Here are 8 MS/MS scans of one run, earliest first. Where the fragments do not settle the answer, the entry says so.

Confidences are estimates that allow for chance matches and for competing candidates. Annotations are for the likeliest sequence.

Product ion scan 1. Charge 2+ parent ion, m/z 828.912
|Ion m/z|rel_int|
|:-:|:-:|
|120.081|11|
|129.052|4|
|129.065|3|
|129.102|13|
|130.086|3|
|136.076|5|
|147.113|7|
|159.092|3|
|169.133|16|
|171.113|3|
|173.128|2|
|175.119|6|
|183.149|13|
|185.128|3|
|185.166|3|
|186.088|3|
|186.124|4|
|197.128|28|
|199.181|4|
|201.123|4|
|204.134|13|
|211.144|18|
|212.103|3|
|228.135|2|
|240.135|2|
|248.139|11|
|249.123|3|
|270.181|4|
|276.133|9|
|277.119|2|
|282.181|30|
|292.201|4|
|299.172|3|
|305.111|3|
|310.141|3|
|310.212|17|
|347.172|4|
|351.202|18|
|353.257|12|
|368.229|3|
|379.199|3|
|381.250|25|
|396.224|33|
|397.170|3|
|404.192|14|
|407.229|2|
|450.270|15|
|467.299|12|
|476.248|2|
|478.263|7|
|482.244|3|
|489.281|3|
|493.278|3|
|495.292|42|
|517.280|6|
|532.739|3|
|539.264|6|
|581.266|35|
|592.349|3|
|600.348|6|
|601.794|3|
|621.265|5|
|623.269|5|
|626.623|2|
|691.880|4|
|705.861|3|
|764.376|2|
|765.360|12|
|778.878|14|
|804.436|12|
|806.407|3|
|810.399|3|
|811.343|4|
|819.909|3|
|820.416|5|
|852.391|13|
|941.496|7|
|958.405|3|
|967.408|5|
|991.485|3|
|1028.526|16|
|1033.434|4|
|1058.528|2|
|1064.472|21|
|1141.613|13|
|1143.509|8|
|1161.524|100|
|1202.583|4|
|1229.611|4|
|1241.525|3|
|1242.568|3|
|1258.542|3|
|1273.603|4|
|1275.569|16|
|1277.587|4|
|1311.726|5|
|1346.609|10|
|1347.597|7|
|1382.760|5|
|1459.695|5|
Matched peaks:
m/z 1161.524: y11
m/z 495.292: b5
m/z 581.266: y11^2
m/z 396.224: int PLAN
m/z 282.181: int PLA
m/z 197.128: b2
m/z 381.250: b4
m/z 1064.472: y10
m/z 351.202: y3
m/z 211.144: int PL
m/z 310.212: b3
m/z 1275.569: y12
m/z 169.133: a2
m/z 778.878: y15^2
m/z 129.102: y1-H2O
m/z 204.134: y2
m/z 852.391: y8
m/z 183.149: int PL-CO
m/z 353.257: a4
m/z 765.360: y7
m/z 467.299: a5
m/z 120.081: F immonium
m/z 1346.609: y13
m/z 1143.509: y11-H2O
m/z 147.113: y1
m/z 478.263: b5-NH3
m/z 539.264: y5
m/z 623.269: int PPDSPE
m/z 1459.695: y14
m/z 292.201: b3-H2O
m/z 186.124: y2-H2O
m/z 130.086: y1-NH3
m/z 299.172: int LAN
m/z 592.349: b6
m/z 397.170: int PPDS
m/z 493.278: int PLANP
m/z 212.103: int NP
m/z 532.739: y10^2
m/z 310.141: int PPD
m/z 482.244: y4
m/z 1258.542: y12-NH3
m/z 185.128: int LA
m/z 186.088: int AN
Best candidate: VPLANPPDSPEGMFGK picked at isotope +1
Match confidence: very high, 99%
PTMs: none
Molecular formula: C74H114N18O23S
Explained intensity: 69%
Organism: Psylliodes chrysocephalus
Measured neutral mass: 1655.809 Da (M+1 peak)

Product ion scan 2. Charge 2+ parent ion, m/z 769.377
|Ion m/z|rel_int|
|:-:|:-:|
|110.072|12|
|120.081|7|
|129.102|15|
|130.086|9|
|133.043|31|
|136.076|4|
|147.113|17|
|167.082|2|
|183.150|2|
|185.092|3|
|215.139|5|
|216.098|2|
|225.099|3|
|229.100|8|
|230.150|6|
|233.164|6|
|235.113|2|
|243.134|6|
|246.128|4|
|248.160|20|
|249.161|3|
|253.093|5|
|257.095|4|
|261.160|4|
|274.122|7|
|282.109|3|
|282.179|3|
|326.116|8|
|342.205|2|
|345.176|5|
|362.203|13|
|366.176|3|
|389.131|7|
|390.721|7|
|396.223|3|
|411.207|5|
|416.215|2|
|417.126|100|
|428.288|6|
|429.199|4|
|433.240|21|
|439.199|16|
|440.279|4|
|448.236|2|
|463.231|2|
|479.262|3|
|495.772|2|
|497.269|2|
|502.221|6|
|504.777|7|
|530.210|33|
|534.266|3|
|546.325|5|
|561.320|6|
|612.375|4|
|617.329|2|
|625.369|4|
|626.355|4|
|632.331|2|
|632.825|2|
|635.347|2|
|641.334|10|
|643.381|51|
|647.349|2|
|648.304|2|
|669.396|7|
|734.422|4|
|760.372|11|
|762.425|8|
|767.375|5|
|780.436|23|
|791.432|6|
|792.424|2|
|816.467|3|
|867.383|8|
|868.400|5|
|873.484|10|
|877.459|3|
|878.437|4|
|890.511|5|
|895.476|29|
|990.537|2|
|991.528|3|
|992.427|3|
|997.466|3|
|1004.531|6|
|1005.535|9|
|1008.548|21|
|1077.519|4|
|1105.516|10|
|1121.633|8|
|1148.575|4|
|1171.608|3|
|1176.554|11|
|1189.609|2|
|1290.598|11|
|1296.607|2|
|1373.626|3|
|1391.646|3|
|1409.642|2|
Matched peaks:
m/z 417.126: b3
m/z 643.381: y6
m/z 530.210: b4
m/z 133.043: C(cam) immonium
m/z 780.436: y7
m/z 1008.548: y9
m/z 433.240: y4
m/z 248.160: y2
m/z 147.113: y1
m/z 129.102: y1-H2O
m/z 362.203: y3
m/z 110.072: H immonium
m/z 1176.554: b10
m/z 760.372: precursor-H2O^2
m/z 1290.598: b11
m/z 641.334: y11^2
m/z 1105.516: b9
m/z 130.086: y1-NH3
m/z 229.100: a2
m/z 762.425: y7-H2O
m/z 1121.633: y10
m/z 274.122: int IC(+57.02)
m/z 504.777: y9^2
m/z 390.721: y7^2
m/z 389.131: a3
m/z 561.320: y10^2
m/z 230.150: y2-H2O
m/z 546.325: y5
m/z 345.176: y3-NH3
m/z 253.093: int DH
m/z 257.095: b2
m/z 246.128: int IC(+57.02)-CO
m/z 626.355: y6-NH3
m/z 625.369: y6-H2O
m/z 878.437: y8-NH3
m/z 1077.519: a9
m/z 877.459: y8-H2O
m/z 992.427: b8
m/z 396.223: int PIAN
m/z 1391.646: b12
m/z 366.176: int LDH
m/z 1373.626: b12-H2O
m/z 991.528: y9-NH3
m/z 479.262: int LLDH
m/z 225.099: int DH-CO
m/z 282.179: int PIA
m/z 990.537: y9-H2O
m/z 416.215: y4-NH3
m/z 448.236: y8^2
m/z 342.205: int LLD
m/z 632.825: y11-NH3^2
m/z 463.231: int LDHP
m/z 216.098: int NT
m/z 497.269: int PIANT
m/z 495.772: y9-H2O^2
m/z 632.331: y11-H2O^2
Best candidate: C(+39.99)IC(+57.02)LLDHPIANTK
Match confidence: moderate, 75%
Measured neutral mass: 1536.739 Da

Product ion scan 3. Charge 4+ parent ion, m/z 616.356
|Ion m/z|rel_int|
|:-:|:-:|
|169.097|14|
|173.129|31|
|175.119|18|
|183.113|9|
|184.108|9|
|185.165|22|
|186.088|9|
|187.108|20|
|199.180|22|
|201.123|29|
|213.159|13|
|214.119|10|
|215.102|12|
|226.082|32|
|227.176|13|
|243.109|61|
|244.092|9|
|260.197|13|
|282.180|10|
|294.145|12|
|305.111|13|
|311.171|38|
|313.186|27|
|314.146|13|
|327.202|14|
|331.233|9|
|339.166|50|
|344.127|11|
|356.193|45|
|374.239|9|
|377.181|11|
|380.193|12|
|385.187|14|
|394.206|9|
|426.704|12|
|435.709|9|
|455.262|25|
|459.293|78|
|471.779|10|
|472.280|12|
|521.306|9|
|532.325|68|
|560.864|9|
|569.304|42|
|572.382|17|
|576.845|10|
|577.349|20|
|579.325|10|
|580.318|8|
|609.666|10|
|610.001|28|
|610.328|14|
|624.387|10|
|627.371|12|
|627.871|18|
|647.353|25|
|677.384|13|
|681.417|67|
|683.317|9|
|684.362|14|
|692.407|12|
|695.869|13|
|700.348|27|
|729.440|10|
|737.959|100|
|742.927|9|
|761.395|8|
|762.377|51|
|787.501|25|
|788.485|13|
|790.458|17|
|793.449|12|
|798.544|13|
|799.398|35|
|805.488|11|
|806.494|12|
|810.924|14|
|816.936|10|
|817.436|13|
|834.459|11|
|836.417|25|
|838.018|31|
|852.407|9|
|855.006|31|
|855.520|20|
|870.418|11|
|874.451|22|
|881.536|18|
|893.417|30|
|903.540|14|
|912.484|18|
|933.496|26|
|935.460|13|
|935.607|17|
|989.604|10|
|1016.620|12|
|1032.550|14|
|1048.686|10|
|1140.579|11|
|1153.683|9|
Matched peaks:
m/z 737.959: y13^2
m/z 459.293: y4
m/z 681.417: y12^2
m/z 243.109: b2
m/z 339.166: b3-NH3
m/z 356.193: b3
m/z 569.304: b5
m/z 226.082: b2-NH3
m/z 838.018: y15^2
m/z 700.348: b6
m/z 313.186: int QAI
m/z 455.262: b4
m/z 787.501: y14^2
m/z 881.536: y16^2
m/z 935.607: y8
m/z 572.382: y5
m/z 327.202: int LVN
m/z 798.544: y7
m/z 314.146: int NQA
m/z 870.418: b8-H2O
m/z 729.440: y13-NH3^2
m/z 1048.686: y9
m/z 683.317: b6-NH3
Best candidate: NQLVNMSTVLNQAIHIIIPSKK picked at isotope +1
Match confidence: very high, 99%
PTMs: none
Molecular formula: C109H189N31O31S
Explained intensity: 38%
Organism: Psylliodes chrysocephalus
Measured neutral mass: 2461.395 Da (M+1 peak)

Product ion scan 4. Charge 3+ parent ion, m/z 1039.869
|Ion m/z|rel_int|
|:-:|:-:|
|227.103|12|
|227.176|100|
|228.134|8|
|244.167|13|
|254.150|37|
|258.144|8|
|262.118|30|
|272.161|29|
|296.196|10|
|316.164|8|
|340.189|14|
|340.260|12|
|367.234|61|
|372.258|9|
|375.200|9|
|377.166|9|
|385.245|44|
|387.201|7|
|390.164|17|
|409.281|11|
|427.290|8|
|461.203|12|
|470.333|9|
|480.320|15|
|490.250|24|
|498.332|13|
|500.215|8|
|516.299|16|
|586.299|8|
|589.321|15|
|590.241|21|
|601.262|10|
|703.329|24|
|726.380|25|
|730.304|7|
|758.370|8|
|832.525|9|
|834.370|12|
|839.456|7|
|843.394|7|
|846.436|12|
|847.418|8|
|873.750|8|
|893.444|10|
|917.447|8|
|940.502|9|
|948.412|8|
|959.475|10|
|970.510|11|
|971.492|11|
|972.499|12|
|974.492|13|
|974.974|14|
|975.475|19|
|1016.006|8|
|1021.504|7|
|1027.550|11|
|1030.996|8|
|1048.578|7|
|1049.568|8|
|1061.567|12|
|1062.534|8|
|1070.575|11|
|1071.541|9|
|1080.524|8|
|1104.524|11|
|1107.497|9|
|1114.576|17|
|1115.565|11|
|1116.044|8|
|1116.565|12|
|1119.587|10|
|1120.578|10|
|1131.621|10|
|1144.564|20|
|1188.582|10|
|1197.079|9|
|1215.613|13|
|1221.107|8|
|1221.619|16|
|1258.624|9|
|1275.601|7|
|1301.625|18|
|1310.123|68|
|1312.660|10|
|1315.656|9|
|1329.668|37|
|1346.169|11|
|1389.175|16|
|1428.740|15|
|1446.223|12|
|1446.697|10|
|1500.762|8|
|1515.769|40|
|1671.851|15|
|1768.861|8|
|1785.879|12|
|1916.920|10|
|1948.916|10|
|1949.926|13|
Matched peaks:
m/z 227.176: b2
m/z 1310.123: y24^2
m/z 385.245: int LISA
m/z 1515.769: y14
m/z 254.150: int ISA-H2O
m/z 1329.668: y12
m/z 272.161: int ISA
m/z 726.380: y6
m/z 490.250: y4
m/z 703.329: int PEYAEL
m/z 590.241: int PEYAE
m/z 1301.625: y24-NH3^2
m/z 390.164: int PEY
m/z 1114.576: y10
m/z 1389.175: y26^2
m/z 480.320: b5-H2O
m/z 589.321: y5
m/z 1671.851: y16
m/z 1428.740: y13
m/z 1215.613: y11
m/z 498.332: b5
m/z 461.203: int APEY
m/z 340.260: b3
m/z 227.103: int PE
m/z 1785.879: y17
m/z 1115.565: y21^2
m/z 1027.550: y9
m/z 409.281: b4-H2O
m/z 893.444: y17^2
m/z 1916.920: y18
m/z 1312.660: y12-NH3
m/z 1188.582: y22-NH3^2
m/z 1197.079: y22^2
m/z 470.333: a5
m/z 1071.541: y20-NH3^2
m/z 940.502: y8
m/z 377.166: y3
m/z 1768.861: y17-NH3
m/z 427.290: b4
m/z 839.456: y7
Best candidate: LLISAPEYAELMNGVSVNTSSTLHVLDDK picked at isotope +1
Match confidence: very high, 99%
PTMs: none
Molecular formula: C136H222N34O47S
Explained intensity: 54%
Organism: Psylliodes chrysocephalus
Measured neutral mass: 3116.585 Da (M+1 peak)

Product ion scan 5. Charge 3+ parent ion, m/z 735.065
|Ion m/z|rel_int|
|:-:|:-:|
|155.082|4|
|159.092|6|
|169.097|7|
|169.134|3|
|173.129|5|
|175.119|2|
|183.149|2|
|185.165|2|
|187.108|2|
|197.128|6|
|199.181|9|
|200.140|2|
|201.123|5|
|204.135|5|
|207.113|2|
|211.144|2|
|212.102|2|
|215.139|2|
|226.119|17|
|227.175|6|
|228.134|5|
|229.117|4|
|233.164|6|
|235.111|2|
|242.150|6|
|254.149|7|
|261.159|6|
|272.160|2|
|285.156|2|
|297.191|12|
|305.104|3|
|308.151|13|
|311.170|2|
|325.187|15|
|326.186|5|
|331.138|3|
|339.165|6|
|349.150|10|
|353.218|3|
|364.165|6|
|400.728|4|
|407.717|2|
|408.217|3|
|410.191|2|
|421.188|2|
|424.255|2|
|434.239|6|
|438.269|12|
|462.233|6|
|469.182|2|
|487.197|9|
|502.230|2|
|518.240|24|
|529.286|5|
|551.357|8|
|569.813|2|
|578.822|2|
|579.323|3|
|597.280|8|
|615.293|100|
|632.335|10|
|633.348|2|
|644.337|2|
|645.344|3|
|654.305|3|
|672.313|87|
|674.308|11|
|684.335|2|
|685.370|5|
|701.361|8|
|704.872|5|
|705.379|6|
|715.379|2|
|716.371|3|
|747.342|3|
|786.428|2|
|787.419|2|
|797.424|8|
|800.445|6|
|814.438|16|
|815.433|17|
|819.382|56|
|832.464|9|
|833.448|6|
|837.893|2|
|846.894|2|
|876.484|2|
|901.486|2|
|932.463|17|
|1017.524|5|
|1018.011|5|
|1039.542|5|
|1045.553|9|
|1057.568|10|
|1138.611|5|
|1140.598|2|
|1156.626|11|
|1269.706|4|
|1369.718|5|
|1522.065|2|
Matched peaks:
m/z 615.293: y6
m/z 672.313: y7
m/z 819.382: y8
m/z 518.240: y5
m/z 932.463: y9
m/z 815.433: b8-NH3
m/z 226.119: int PAG
m/z 814.438: b8-H2O
m/z 325.187: int VPAG
m/z 308.151: y6^2
m/z 438.269: int PAGVL
m/z 1156.626: b12
m/z 1057.568: b11
m/z 349.150: b3
m/z 632.335: b6
m/z 1045.553: y10
m/z 832.464: b8
m/z 199.181: int LL-CO
m/z 551.357: int PAGVLL
m/z 169.097: int PA
m/z 254.149: int GIT-H2O
m/z 227.175: int LL
m/z 261.159: int LF
m/z 434.239: a4
m/z 197.128: int VP
m/z 233.164: int LF-CO
m/z 833.448: y17-NH3^2
m/z 364.165: y3
m/z 462.233: b4
m/z 201.123: int TV
m/z 173.129: int TV-CO
m/z 1138.611: b12-H2O
m/z 1039.542: b11-H2O
m/z 228.134: int NL
m/z 685.370: y14^2
m/z 1369.718: y14
m/z 204.135: y2
m/z 1269.706: b13
m/z 155.082: int GP
m/z 169.134: int VP-CO
m/z 331.138: b3-H2O
m/z 716.371: b7-NH3
m/z 272.160: int GIT
m/z 200.140: int NL-CO
m/z 207.113: a2
m/z 410.191: y8^2
m/z 715.379: b7-H2O
m/z 215.139: int IT
m/z 187.108: y2-NH3
m/z 421.188: y4
m/z 502.230: b5-NH3
m/z 285.156: int NLG
m/z 235.111: b2
Best candidate: FSNLGITVPAGVLLFGPPGC(+57.02)GK picked at isotope +2
Match confidence: very high, 99%
PTMs: carbamidomethylation on C20
Molecular formula: C102H161N25O27S
Explained intensity: 77%
Organism: Psylliodes chrysocephalus
Measured neutral mass: 2202.173 Da (M+2 peak)

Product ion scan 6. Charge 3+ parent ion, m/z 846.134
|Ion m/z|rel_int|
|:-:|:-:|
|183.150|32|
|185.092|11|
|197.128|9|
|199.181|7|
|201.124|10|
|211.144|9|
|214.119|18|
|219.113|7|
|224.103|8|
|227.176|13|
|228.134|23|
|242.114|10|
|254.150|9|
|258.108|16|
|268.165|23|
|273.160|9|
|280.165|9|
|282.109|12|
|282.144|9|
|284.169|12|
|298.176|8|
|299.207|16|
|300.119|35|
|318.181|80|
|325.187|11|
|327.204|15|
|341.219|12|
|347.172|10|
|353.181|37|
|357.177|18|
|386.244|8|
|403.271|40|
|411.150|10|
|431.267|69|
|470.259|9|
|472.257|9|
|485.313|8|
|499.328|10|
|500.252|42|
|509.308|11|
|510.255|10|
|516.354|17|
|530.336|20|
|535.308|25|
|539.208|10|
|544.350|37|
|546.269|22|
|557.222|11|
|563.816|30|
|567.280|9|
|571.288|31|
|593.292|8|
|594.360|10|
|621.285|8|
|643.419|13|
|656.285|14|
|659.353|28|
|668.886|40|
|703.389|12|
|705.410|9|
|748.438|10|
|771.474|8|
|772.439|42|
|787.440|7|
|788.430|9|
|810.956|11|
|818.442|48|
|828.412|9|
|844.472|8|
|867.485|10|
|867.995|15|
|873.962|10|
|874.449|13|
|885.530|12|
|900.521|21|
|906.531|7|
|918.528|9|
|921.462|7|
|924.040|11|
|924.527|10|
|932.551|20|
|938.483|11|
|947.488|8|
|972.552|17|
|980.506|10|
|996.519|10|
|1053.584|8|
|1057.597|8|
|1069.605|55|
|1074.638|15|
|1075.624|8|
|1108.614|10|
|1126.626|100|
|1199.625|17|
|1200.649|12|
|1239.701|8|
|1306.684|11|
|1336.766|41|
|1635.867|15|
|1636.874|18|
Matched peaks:
m/z 1126.626: y10
m/z 318.181: b3
m/z 431.267: b4
m/z 1069.605: y9
m/z 818.442: y15^2
m/z 772.439: y6
m/z 1336.766: y12
m/z 668.886: y12^2
m/z 403.271: a4
m/z 544.350: b5
m/z 300.119: int PSD
m/z 183.150: int PI-CO
m/z 563.816: y10^2
m/z 659.353: y5
m/z 535.308: y9^2
m/z 268.165: int PIG
m/z 228.134: int VQ
m/z 546.269: y4
m/z 900.521: b8
m/z 357.177: int VQE
m/z 1636.874: y15 13C
m/z 516.354: a5
m/z 1199.625: b11
m/z 972.552: y8
m/z 258.108: int QE
m/z 1635.867: y15
m/z 874.449: y16-NH3^2
m/z 643.419: b6
m/z 227.176: int LI
m/z 284.169: y2
m/z 885.530: y7
m/z 341.219: int IVQ
m/z 282.109: int PSD-H2O
m/z 185.092: int PS
m/z 938.483: y17-NH3^2
m/z 510.255: int PSDPI
m/z 996.519: y18^2
m/z 873.962: y16-H2O^2
m/z 1108.614: y10-H2O
m/z 201.124: int SI
m/z 242.114: int GPS
m/z 470.259: int IVQE
m/z 567.280: int PSDPIG
m/z 211.144: int PI
m/z 280.165: int PSI-H2O
m/z 1239.701: y11
m/z 771.474: b7
m/z 224.103: int GPS-H2O
m/z 298.176: int PSI
m/z 199.181: int LI-CO
Best candidate: LGFLIVQEPSDPIGPSIILDFHK picked at isotope +1
Match confidence: very high, 99%
PTMs: none
Molecular formula: C120H187N27O33
Explained intensity: 66%
Organism: Psylliodes chrysocephalus
Measured neutral mass: 2535.380 Da (M+1 peak)

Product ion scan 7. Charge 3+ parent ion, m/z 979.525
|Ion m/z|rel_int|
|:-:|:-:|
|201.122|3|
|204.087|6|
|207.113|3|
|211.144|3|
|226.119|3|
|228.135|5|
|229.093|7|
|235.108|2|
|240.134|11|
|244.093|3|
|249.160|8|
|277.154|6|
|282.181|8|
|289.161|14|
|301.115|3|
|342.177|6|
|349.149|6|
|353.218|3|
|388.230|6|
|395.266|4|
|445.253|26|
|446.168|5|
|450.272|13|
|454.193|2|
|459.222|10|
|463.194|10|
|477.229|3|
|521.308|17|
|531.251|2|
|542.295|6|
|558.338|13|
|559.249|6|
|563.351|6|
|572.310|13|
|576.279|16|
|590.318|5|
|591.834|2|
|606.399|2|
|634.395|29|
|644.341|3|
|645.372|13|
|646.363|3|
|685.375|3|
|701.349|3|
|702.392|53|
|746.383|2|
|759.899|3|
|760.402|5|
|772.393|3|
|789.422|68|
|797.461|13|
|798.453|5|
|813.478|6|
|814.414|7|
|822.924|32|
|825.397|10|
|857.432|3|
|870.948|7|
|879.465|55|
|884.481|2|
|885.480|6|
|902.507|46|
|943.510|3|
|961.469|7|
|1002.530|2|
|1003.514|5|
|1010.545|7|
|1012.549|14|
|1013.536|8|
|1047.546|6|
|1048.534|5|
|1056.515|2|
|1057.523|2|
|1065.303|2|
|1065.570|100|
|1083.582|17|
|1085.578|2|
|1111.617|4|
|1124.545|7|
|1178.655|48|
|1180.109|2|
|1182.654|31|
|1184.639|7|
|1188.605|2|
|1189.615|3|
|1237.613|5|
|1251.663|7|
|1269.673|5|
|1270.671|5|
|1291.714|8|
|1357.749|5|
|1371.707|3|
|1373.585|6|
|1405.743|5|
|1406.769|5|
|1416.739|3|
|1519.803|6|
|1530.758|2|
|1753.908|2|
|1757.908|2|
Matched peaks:
m/z 1065.570: y10
m/z 789.422: y8
m/z 702.392: y7
m/z 1178.655: y11
m/z 902.507: y9
m/z 1182.654: b12
m/z 634.395: b7
m/z 445.253: y4
m/z 521.308: b6
m/z 1083.582: b11
m/z 1012.549: b10
m/z 289.161: y2
m/z 645.372: y6
m/z 797.461: b8
m/z 450.272: b5
m/z 558.338: y5
m/z 240.134: b3
m/z 463.194: int SFNN
m/z 1291.714: y12
m/z 249.160: int IY-CO
m/z 282.181: int APL
m/z 1251.663: b13-H2O
m/z 229.093: int NN
m/z 563.351: int PAPLAI
m/z 1519.803: y14
m/z 277.154: int IY
m/z 342.177: int NNL
m/z 388.230: y3
m/z 1047.546: y10-H2O
m/z 349.149: int SFN
m/z 885.480: y9-NH3
m/z 760.402: y14^2
m/z 1048.534: y10-NH3
m/z 228.135: int NL
m/z 1270.671: b13 13C
m/z 1269.673: b13
m/z 395.266: int PLAI
m/z 211.144: int PL
m/z 685.375: y7-NH3
m/z 1416.739: b14
m/z 207.113: int SF-CO
m/z 646.363: y12^2
m/z 772.393: y8-NH3
m/z 201.122: int LS
m/z 353.218: int APLA
m/z 606.399: a7
m/z 235.108: int SF
m/z 1753.908: y16
m/z 884.481: b9
m/z 1757.908: b17
Best candidate: APAPLAIYSQAVSFNNLIYLSGSLGVNR picked at isotope +1
Match confidence: very high, 99%
PTMs: none
Molecular formula: C134H211N35O39
Explained intensity: 68%
Organism: Psylliodes chrysocephalus
Measured neutral mass: 2935.553 Da (M+1 peak)

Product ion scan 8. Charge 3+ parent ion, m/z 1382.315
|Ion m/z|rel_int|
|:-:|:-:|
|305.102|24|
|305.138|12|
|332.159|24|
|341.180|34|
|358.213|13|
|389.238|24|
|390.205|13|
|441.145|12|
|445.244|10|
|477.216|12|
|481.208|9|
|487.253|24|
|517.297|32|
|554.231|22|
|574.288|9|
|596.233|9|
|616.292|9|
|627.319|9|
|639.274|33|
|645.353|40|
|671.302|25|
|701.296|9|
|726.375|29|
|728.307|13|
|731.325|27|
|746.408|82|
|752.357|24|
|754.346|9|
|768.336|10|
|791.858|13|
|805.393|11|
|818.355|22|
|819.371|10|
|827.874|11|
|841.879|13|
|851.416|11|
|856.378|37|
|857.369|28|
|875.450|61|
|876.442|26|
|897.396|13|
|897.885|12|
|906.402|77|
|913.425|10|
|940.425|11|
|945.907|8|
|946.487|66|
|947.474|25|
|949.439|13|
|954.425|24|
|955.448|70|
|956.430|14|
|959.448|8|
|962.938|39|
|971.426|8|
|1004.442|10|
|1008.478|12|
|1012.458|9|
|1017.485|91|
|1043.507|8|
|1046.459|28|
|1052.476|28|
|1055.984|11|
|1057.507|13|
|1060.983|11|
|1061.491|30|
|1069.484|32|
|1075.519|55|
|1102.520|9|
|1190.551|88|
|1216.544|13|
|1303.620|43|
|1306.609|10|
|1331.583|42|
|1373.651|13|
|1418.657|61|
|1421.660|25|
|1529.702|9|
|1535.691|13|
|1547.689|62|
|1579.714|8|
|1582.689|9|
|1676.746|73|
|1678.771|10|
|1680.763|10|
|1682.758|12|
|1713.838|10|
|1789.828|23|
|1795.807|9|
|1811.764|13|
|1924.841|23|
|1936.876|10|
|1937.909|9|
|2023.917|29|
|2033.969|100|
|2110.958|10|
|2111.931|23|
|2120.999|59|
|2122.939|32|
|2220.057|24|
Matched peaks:
m/z 2033.969: y17
m/z 1017.485: y17^2
m/z 1190.551: y10
m/z 746.408: y6
m/z 906.402: b16^2
m/z 1676.746: y14
m/z 955.448: b9
m/z 946.487: y8
m/z 1547.689: y13
m/z 875.450: y7
m/z 1418.657: y12
m/z 2120.999: y18
m/z 1075.519: y9
m/z 1303.620: y11
m/z 1331.583: b12
m/z 645.353: y5
m/z 962.938: b17^2
m/z 856.378: b8
m/z 341.180: int PDK
m/z 1069.484: b10
m/z 517.297: y4
m/z 1061.491: y18^2 13C
m/z 2023.917: b18
m/z 1052.476: b10-NH3
m/z 731.325: int PFLEED
m/z 671.302: b6
m/z 332.159: int SPF
m/z 954.425: b17-NH3^2
m/z 2220.057: y19
m/z 487.253: int PFLE
m/z 389.238: y3
m/z 1924.841: b17
m/z 1789.828: y15
m/z 897.396: b16-H2O^2
m/z 1535.691: b14
m/z 1216.544: b11
m/z 841.879: b15^2
m/z 1811.764: b16
m/z 728.307: b7
m/z 1057.507: y9-H2O
m/z 358.213: int PFL
m/z 1008.478: y17-H2O^2
m/z 897.885: b16-NH3^2
m/z 1682.758: b15
m/z 1060.983: y18^2
m/z 1055.984: b19^2
m/z 1936.876: y16
m/z 768.336: b14^2
m/z 2110.958: b19
m/z 445.244: int SPFL
m/z 616.292: int PFLEE
m/z 1012.458: b18^2
m/z 481.208: int GFFE
m/z 1529.702: y13-H2O
Best candidate: NDPDKTGQVNFDGFFEIVSPFLEEDLDEAETQQELK picked at isotope +1
Match confidence: very high, 99%
PTMs: none
Molecular formula: C183H271N43O67
Explained intensity: 73%
Organism: Psylliodes chrysocephalus
Measured neutral mass: 4143.923 Da (M+1 peak)

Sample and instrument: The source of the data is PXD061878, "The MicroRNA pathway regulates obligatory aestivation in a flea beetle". The sample was obtained from Psylliodes chrysocephalus. Proteins were digested with trypsin. Tandem mass spectra were obtained on Q Exactive by means of HCD fragmentation.